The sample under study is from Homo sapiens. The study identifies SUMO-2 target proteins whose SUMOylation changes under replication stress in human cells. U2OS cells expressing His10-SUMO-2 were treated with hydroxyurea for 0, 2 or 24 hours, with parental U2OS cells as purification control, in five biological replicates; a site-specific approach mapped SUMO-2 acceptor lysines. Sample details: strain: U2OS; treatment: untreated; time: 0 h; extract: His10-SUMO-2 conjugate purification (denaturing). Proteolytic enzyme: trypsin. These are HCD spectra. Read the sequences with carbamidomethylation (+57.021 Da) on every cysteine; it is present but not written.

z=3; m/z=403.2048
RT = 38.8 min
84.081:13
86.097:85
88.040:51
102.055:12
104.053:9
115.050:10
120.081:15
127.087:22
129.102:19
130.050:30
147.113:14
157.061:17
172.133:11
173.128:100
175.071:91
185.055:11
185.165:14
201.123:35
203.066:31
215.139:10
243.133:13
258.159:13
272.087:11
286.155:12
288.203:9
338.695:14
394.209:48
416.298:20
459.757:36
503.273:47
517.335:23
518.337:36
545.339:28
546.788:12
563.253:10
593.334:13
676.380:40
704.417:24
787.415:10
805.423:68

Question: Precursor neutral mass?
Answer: 1206.593 Da = 3 × (m/z − 1.00728).

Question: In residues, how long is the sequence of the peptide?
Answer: Its length is 10 residues.

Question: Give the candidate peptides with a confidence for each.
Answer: DSSIEMELRK, 99%

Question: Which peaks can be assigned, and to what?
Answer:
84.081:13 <K-NH3 immonium>
86.097:85 <L/I immonium>
88.040:51 <a1>
102.055:12 <E immonium>
104.053:9 <M immonium>
115.050:10 <?>
120.081:15 <?>
127.087:22 <?>
129.102:19 <y1-H2O>
130.050:30 <?>
147.113:14 <y1>
157.061:17 <?>
172.133:11 <?>
173.128:100 <SI-CO internal>
175.071:91 <a2>
185.055:11 <b2-H2O>
185.165:14 <?>
201.123:35 <SI internal>
203.066:31 <b2>
215.139:10 <IE-CO internal>
243.133:13 <IE internal>
258.159:13 <?>
272.087:11 <b3-H2O>
286.155:12 <?>
288.203:9 <?>
338.695:14 <y5^2>
394.209:48 <y6-H2O^2>
416.298:20 <y3>
459.757:36 <y7^2>
503.273:47 <y8^2>
517.335:23 <?>
518.337:36 <?>
545.339:28 <y4>
546.788:12 <y9^2>
563.253:10 <?>
593.334:13 <?>
676.380:40 <y5>
704.417:24 <?>
787.415:10 <y6-H2O>
805.423:68 <y6>